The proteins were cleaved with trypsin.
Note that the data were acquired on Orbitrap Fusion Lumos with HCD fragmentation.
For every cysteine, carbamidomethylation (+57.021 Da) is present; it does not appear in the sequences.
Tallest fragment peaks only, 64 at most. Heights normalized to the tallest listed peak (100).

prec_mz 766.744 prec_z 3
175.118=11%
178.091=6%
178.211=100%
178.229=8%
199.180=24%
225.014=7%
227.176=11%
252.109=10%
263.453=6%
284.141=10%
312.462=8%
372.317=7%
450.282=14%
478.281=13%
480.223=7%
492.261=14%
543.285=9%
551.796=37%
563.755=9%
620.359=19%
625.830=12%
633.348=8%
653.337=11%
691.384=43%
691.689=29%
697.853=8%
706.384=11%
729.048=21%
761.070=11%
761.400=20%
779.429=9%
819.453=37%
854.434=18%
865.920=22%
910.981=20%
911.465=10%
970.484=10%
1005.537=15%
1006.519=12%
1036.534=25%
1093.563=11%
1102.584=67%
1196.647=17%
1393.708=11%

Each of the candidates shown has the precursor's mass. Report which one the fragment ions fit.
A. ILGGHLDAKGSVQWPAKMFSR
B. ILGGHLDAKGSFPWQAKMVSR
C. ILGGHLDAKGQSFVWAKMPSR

Option B. For the b and y ions, the match counts are 9 for A, 17 for B and 9 for C.

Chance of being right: 0.99
Interpreted peaks:
mz,ion
175.118,y(1)
199.180,a(2)
227.176,b(2)
252.109,internal GGH
284.141,internal PW
450.282,a(5)
478.281,b(5)
492.261,y(4)
543.285,y(9)-NH3^2
551.796,y(9)^2
620.359,y(5)
691.384,y(6)
706.384,b(7)
729.048,y(20)^3
761.070,parent-NH3^3
761.400,y(13)^2
819.453,y(7)
854.434,y(15)^2
910.981,y(16)^2
1005.537,y(8)
1036.534,y(19)^2
1102.584,y(9)
1196.647,b(12)
1393.708,y(12)